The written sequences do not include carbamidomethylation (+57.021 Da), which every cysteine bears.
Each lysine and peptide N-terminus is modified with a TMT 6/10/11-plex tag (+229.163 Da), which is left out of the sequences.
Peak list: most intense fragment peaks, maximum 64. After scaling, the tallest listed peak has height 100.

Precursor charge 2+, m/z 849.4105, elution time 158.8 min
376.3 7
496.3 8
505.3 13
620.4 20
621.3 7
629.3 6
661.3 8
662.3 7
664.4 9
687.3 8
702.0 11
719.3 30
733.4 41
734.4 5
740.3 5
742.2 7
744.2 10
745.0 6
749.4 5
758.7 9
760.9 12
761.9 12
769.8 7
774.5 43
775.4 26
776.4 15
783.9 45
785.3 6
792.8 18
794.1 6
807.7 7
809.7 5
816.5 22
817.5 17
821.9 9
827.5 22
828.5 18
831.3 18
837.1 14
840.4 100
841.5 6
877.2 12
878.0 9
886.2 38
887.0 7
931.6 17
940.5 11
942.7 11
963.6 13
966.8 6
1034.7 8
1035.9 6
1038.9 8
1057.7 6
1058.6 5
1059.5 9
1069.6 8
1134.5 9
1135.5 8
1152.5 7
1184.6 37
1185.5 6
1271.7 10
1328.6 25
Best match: DYGVYLEDSGHTL (0.99)
Molecular formula: C73[13C]4H113N16[15N]O26 | Calculated monoisotopic mass: 1696.8147 Da | Precursor error: -4.9 ppm | Cleavages seen: 9 of 12 | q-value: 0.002 | Protein's organism: Rattus norvegicus | Order taken from the database: D1-V4
Peak labels:
496.3,y5-18
629.3,y6
664.4,b4
733.4,b11(2+)
740.3,y7-18
783.9,b12(2+)
827.5,b5
840.4,precursor-18(2+)
940.5,b6
1034.7,y9
1069.6,b7
1184.6,b8
1185.5,b8 isotope
1271.7,b9
1328.6,b10

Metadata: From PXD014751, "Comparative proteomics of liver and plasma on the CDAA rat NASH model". Sample source (organism): Rattus norvegicus. Experimental condition: strain: Han Wistar (RjHan:WI); time: 12 weeks on diet; diet: CDAA and CSAA animals mixed in one TMT plex. The protease here was trypsin. Instrument: Orbitrap Fusion Lumos (fragmentation by CID). Fragment m/z values are accurate only to about 0.5.